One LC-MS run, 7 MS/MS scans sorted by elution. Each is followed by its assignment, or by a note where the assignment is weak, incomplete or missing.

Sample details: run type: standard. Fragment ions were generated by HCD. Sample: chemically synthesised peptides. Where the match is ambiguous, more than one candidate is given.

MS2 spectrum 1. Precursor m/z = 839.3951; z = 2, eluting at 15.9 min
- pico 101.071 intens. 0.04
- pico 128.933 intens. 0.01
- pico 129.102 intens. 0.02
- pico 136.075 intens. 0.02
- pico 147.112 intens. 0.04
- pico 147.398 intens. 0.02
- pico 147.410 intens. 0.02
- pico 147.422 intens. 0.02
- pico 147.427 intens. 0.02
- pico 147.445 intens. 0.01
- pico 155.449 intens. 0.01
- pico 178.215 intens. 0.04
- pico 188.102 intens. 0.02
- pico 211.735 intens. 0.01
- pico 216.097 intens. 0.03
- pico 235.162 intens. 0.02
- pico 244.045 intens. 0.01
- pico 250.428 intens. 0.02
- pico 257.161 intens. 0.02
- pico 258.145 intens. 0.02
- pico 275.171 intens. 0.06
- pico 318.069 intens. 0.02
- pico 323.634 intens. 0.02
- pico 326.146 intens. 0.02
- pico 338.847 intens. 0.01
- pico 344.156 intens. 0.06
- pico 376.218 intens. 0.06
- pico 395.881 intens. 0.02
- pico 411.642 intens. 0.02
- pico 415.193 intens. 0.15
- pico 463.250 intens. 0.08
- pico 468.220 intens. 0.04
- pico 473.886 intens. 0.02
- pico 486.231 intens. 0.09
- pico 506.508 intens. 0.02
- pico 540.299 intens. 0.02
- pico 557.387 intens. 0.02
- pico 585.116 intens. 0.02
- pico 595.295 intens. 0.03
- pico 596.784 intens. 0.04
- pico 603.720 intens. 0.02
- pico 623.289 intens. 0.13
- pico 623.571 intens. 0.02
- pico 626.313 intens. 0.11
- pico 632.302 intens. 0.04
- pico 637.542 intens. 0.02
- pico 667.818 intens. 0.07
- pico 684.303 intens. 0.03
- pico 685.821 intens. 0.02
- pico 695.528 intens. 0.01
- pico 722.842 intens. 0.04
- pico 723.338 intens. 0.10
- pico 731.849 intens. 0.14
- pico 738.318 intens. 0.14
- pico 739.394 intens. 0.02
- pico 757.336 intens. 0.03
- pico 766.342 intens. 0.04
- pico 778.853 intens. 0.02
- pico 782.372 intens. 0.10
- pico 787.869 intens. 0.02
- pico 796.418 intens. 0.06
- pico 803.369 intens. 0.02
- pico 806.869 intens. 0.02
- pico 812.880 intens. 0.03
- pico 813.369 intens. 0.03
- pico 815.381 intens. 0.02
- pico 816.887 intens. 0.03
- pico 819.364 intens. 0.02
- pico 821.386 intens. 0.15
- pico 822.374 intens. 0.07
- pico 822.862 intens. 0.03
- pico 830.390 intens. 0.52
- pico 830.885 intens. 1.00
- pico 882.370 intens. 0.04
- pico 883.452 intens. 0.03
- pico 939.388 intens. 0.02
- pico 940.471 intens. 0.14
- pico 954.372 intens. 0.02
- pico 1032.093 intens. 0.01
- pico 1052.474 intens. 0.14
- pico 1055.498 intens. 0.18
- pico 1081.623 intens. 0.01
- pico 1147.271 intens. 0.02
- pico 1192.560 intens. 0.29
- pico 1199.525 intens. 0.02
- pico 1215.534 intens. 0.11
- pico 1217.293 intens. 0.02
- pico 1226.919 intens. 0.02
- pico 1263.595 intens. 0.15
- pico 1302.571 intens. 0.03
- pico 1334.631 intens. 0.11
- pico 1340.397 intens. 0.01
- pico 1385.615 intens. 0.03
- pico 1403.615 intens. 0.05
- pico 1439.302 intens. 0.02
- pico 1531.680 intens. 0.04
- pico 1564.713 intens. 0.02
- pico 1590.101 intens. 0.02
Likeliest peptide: NTQAAHDGSGIYSTQK, 99%
Modifications: none | Chemical formula: C69H108N22O27
Fragment ions: immonium Q (101.071) | y1-18 (129.102) | immonium Y (136.075) | y1 (147.112) | a2 (188.102) | b2 (216.097) | y2-18 (257.161) | y2-17 (258.145) | y2 (275.171) | b3-18 (326.146) | b3 (344.156) | y3 (376.218) | b4 (415.193) | y4 (463.250) | b5-18 (468.220) | b5 (486.231) | a6 (595.295) | y11(2+) (596.784) | b6 (623.289) | y5 (626.313) | y12(2+) (632.302) | y13(2+) (667.818) | y14-18(2+) (722.842) | y14-17(2+) (723.338) | y14(2+) (731.849) | b7 (738.318) | y6 (739.394) | b15-18(2+) (757.336) | b15(2+) (766.342) | y15(2+) (782.372) | y7 (796.418) | p-18(2+) (830.390) | p-17(2+) (830.885) | b9 (882.370) | y8 (883.452) | b10 (939.388) | y9 (940.471) | b11 (1052.474) | y10 (1055.498) | y11 (1192.560) | b12 (1215.534) | y12 (1263.595) | b13 (1302.571) | y13 (1334.631) | b14-18 (1385.615) | b14 (1403.615) | b15 (1531.680)

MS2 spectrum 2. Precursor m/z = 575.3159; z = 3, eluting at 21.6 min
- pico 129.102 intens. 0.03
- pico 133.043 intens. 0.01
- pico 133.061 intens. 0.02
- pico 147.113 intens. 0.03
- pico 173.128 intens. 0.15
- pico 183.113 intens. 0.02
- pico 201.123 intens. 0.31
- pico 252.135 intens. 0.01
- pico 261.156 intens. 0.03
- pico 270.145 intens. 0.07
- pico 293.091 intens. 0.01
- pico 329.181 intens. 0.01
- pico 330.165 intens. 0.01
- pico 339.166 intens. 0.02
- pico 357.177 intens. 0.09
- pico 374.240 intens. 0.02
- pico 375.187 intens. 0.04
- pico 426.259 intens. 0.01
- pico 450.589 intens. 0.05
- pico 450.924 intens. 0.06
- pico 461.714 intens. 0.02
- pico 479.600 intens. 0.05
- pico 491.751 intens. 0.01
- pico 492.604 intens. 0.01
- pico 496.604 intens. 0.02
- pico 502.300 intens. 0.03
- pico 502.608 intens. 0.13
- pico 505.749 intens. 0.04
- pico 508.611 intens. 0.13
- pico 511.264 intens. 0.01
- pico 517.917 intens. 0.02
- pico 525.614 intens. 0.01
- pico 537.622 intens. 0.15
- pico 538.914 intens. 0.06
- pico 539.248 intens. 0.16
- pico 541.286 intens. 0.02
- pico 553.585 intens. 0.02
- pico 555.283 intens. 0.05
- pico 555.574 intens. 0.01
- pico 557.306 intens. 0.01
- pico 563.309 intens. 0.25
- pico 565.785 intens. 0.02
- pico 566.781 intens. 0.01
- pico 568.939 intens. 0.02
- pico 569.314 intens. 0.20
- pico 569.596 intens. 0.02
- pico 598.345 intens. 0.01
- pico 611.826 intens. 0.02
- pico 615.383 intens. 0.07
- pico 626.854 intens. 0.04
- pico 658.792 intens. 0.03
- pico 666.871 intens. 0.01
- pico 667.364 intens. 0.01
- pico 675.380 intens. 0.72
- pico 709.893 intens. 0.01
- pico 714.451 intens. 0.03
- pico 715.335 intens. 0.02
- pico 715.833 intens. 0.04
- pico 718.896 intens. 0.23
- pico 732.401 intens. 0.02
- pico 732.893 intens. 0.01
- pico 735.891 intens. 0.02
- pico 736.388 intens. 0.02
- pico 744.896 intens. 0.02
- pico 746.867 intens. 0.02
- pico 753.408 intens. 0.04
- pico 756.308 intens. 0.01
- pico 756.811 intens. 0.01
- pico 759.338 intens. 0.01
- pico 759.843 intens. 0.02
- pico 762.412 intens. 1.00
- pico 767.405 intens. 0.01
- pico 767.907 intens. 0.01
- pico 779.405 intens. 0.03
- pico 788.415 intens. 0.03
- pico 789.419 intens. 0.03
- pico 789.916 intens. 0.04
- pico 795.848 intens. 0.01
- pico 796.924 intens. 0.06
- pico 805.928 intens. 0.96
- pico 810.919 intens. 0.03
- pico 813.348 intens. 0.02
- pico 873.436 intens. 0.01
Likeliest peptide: ISSSPGSKEHVLQINK, 99%
Modifications: none | Chemical formula: C74H126N22O25
Fragment ions: y1-18 (129.102) | y1 (147.113) | a2 (173.128) | b2-18 (183.113) | b2 (201.123) | y2 (261.156) | b3-18 (270.145) | b4-18 (357.177) | y3 (374.240) | b4 (375.187) | y7(2+) (426.259) | y13(3+) (479.600) | y4 (502.300) | b10(2+) (505.749) | y14(3+) (508.611) | y15(3+) (537.622) | b11(2+) (555.283) | p-18(3+) (569.314) | y10(2+) (598.345) | b12(2+) (611.826) | y5 (615.383) | y11(2+) (626.854) | y12-17(2+) (666.871) | y12(2+) (675.380) | y13-18(2+) (709.893) | y6 (714.451) | y13(2+) (718.896) | b14(2+) (732.401) | y14-18(2+) (753.408) | y14(2+) (762.412) | b15(2+) (789.419) | b15(2+) 13C (789.916) | y15-18(2+) (796.924) | y15(2+) (805.928) | b9 (873.436)

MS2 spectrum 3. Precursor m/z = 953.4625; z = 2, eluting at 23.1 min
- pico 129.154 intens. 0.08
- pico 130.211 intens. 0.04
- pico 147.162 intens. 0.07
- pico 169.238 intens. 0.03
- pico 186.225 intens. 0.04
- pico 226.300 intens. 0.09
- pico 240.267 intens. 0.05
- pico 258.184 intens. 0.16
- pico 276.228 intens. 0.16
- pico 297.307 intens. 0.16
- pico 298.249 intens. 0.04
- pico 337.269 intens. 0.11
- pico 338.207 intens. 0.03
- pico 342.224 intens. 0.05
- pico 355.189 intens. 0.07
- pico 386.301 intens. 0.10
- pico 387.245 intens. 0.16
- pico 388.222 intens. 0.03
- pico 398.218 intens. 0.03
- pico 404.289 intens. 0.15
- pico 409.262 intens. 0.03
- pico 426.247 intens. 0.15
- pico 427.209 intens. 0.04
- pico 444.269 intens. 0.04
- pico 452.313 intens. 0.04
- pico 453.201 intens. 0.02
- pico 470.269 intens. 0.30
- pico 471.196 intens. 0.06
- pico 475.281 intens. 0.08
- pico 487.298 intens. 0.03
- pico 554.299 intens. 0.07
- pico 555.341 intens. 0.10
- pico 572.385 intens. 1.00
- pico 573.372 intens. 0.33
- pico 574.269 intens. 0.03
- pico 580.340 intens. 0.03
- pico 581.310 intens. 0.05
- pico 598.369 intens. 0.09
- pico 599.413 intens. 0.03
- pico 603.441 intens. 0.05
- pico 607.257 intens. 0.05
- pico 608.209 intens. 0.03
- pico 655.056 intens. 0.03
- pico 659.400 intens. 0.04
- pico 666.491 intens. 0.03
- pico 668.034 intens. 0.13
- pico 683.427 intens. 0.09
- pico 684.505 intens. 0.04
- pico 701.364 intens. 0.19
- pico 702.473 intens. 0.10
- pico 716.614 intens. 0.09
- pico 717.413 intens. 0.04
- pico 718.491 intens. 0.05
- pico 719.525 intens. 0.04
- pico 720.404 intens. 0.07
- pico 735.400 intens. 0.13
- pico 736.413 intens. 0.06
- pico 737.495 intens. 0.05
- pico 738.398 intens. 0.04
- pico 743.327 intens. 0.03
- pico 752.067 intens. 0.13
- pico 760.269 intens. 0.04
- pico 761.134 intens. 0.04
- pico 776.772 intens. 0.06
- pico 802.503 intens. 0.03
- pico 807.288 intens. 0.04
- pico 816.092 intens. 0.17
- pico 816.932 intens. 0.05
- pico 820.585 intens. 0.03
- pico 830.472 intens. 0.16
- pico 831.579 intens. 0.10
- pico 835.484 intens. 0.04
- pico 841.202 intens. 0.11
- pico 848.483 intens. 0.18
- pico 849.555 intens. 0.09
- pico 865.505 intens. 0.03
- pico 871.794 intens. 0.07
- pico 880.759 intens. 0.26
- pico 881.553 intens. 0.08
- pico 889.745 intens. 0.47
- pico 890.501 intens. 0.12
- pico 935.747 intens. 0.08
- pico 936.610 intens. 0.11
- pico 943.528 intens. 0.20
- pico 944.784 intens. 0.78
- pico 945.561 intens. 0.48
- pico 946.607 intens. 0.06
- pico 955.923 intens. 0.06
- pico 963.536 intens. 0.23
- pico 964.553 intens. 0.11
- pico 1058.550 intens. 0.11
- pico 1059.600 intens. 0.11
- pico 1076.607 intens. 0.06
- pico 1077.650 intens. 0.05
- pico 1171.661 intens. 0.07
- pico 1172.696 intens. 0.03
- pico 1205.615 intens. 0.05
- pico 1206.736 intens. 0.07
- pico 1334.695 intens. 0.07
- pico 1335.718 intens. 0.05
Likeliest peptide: unidentified

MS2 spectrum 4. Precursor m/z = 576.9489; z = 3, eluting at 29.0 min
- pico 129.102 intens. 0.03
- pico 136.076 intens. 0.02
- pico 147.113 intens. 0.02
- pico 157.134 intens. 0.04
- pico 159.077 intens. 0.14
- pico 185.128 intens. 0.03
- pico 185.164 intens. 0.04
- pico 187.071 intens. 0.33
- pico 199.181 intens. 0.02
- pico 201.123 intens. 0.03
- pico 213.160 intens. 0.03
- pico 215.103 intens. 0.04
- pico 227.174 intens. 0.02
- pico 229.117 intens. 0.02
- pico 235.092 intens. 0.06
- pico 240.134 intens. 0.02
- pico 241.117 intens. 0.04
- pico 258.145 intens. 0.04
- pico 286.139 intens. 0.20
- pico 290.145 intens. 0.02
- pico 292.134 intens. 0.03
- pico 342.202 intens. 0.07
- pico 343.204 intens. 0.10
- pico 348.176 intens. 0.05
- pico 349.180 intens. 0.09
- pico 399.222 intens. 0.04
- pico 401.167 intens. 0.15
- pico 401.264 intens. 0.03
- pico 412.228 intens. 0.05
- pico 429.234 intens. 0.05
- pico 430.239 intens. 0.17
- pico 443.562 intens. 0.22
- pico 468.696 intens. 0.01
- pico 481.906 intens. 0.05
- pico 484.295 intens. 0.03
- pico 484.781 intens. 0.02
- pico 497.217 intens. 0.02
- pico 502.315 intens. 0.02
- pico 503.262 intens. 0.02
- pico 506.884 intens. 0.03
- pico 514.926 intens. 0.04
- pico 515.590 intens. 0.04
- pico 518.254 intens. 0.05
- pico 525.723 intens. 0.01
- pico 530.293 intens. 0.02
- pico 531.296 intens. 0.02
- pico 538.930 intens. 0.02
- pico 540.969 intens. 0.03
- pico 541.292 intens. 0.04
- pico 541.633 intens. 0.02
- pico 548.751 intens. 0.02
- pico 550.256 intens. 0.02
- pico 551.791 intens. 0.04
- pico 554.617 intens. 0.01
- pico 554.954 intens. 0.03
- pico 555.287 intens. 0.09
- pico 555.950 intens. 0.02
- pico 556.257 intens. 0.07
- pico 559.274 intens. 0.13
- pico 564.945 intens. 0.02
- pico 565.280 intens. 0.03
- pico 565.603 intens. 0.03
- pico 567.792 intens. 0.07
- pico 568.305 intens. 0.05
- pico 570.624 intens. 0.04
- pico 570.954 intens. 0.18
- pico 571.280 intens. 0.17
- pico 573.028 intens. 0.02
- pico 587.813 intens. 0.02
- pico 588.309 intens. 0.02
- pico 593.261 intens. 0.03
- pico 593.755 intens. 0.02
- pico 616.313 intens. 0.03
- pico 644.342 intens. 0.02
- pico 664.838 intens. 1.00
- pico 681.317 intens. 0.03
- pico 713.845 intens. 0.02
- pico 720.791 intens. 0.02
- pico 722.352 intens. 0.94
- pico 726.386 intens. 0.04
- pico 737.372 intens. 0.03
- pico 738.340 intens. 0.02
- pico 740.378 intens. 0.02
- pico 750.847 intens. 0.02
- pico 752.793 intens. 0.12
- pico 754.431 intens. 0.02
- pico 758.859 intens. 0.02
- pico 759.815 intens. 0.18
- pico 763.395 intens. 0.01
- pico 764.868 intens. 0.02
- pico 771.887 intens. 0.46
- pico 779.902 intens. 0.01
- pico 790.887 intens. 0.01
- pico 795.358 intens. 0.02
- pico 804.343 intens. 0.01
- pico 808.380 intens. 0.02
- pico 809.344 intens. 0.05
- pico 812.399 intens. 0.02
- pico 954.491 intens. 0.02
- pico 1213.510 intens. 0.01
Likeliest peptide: DAVDPESTQRPNPFR, 90%
Modifications: none | Chemical formula: C73H113N23O26
Fragment ions: a2 (159.077) | b2 (187.071) | int. VD (215.103) | a3 (258.145) | b3 (286.139) | b4 (401.167) | y12(3+) (481.906) | y13(3+) (514.926) | b10(2+) (550.256) | y9(2+) (551.791) | y10(2+) (616.313) | y11(2+) (664.838) | y12-17(2+) (713.845) | y12(2+) (722.352) | y13(2+) (771.887)

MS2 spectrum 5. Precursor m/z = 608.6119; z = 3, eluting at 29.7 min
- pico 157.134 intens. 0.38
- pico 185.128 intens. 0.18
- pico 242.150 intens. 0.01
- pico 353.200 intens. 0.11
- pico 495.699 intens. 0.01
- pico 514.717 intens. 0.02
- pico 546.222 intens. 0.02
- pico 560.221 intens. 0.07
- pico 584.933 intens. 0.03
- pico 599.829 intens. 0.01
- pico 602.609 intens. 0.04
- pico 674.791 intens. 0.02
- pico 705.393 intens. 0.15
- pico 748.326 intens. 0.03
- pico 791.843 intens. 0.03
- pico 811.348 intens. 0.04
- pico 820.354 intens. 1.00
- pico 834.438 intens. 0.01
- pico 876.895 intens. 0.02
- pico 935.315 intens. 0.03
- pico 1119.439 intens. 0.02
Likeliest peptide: AIGSFHC[Carbamidomethyl]GC[Carbamidomethyl]EPGYQLK, 90%
Modifications: carbamidomethylation on C7 and carbamidomethylation on C9 | Chemical formula: C79H118N22O24S2
Fragment ions: a2 (157.134) | b2 (185.128) | b3 (242.150) | y6(2+) (353.200) | b9(2+) (495.699) | b10(2+) (560.221) | y15(3+) (584.933) | p-18(3+) (602.609) | y11(2+) (674.791) | y6 (705.393) | y12(2+) (748.326) | y13(2+) (791.843) | y14-18(2+) (811.348) | y14(2+) (820.354) | y7 (834.438) | y15(2+) (876.895) | b10 (1119.439)

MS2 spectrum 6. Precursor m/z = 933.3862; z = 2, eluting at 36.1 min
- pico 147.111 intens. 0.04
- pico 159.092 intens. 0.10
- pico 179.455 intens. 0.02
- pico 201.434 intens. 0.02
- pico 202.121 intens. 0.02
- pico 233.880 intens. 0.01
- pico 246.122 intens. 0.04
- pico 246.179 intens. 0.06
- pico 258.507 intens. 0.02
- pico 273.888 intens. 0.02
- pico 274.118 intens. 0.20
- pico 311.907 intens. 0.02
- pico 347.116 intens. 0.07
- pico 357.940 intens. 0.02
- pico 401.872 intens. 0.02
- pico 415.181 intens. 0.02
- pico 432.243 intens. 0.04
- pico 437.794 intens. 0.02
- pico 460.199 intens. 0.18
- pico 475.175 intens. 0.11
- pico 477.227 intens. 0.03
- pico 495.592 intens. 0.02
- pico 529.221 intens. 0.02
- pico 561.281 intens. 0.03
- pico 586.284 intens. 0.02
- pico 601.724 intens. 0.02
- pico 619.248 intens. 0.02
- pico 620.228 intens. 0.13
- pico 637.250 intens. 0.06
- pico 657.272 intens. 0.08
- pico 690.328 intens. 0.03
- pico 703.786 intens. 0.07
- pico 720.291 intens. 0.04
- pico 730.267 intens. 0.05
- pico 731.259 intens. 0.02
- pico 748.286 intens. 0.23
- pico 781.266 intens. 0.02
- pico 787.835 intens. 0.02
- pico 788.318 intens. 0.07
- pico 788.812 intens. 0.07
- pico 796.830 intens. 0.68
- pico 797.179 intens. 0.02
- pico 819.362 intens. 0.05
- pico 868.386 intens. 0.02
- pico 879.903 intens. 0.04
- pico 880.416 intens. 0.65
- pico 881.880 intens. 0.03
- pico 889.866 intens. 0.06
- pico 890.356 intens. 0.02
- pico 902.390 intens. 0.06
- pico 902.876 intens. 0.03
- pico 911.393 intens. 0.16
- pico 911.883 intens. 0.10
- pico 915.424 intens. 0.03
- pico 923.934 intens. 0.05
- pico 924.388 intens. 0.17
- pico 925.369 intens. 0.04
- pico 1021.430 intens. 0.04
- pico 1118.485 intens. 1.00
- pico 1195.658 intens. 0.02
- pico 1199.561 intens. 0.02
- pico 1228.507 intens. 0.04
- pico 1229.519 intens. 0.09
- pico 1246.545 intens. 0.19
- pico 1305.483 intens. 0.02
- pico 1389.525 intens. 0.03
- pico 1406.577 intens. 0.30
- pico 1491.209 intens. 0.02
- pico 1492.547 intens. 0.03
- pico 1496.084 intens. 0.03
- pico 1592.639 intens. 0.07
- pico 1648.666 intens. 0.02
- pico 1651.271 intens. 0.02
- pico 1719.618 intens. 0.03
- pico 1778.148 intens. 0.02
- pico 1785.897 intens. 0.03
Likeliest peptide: SWWC[Carbamidomethyl]QPSDEEEGEVK, 99%
Modifications: carbamidomethylation on C4 | Chemical formula: C80H112N20O30S
Fragment ions: y1 (147.111) | immonium W (159.092) | a2 (246.122) | y2 (246.179) | b2 (274.118) | int. WC[Carbamidomethyl] (347.116) | int. EGEV (415.181) | y4 (432.243) | b3 (460.199) | int. WC[Carbamidomethyl]Q (475.175) | y5 (561.281) | b4 (620.228) | y6 (690.328) | y12(2+) (703.786) | a5 (720.291) | b5-18 (730.267) | b5-17 (731.259) | b5 (748.286) | y13-18(2+) (787.835) | y13-17(2+) (788.318) | y13(2+) (796.830) | y7 (819.362) | y14(2+) (889.866) | p-18(2+) (924.388) | y9 (1021.430) | y10 (1118.485) | y11-17 (1229.519) | y11 (1246.545) | b10 (1305.483) | y12-17 (1389.525) | y12 (1406.577) | y13 (1592.639)

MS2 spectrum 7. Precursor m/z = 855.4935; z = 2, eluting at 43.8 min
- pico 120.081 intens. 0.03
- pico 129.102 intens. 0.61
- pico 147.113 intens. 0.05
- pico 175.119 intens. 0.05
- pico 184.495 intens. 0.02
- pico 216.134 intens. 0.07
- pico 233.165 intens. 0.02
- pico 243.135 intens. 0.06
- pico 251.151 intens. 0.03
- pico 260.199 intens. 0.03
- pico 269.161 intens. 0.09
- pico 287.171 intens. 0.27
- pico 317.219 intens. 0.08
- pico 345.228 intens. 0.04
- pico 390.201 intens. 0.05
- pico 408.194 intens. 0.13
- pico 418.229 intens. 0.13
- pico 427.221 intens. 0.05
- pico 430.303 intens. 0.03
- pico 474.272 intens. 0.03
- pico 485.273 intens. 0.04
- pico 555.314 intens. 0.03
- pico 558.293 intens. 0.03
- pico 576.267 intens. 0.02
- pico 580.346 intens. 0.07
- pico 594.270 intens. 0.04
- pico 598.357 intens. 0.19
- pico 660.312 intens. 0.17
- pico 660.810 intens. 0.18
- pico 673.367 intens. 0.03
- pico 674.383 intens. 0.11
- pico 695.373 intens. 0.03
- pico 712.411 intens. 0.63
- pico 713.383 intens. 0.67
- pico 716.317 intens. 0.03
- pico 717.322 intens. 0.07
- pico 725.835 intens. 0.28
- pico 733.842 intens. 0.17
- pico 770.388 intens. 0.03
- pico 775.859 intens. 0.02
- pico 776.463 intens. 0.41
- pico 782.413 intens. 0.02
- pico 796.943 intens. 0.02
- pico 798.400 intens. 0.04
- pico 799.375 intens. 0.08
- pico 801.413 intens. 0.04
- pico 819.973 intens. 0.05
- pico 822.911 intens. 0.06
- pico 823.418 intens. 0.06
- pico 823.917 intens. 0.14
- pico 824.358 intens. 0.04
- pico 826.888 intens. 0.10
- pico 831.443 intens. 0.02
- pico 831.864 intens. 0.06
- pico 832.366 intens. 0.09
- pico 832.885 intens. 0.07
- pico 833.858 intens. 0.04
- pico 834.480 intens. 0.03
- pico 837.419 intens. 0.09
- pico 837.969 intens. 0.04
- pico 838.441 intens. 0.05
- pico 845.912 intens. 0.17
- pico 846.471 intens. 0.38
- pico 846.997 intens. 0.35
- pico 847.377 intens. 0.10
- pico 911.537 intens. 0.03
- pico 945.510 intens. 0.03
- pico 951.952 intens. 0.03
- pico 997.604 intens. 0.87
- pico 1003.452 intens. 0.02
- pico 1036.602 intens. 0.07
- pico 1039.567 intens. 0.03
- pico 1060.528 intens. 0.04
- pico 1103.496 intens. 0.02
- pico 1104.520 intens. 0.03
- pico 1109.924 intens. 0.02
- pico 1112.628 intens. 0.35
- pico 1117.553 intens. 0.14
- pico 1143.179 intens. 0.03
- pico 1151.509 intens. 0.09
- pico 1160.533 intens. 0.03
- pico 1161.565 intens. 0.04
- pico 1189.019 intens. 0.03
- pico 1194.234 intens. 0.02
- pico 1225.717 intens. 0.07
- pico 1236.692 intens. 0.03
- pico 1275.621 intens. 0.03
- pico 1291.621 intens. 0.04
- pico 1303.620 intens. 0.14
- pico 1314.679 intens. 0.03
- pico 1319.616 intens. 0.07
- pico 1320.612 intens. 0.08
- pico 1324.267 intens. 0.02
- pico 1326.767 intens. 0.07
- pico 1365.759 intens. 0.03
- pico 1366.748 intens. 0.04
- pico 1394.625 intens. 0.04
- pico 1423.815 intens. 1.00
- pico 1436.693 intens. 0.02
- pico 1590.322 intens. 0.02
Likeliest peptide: ASKPTLDPIITVEGLR, 99%
Modifications: none | Chemical formula: C76H132N20O24
Fragment ions: y1 (175.119) | int. SK (216.134) | b3-18 (269.161) | b3 (287.171) | y3 (345.228) | int. PTLD (427.221) | y4 (474.272) | b5 (485.273) | b6-18 (580.346) | b6 (598.357) | y6 (674.383) | b7-18 (695.373) | y13(2+) (712.411) | b7 (713.383) | y14(2+) (776.463) | y15(2+) (819.973) | y9 (997.604) | b10 (1036.602) | y10 (1112.628) | y11 (1225.717) | y12 (1326.767) | b13 (1365.759) | y13 (1423.815)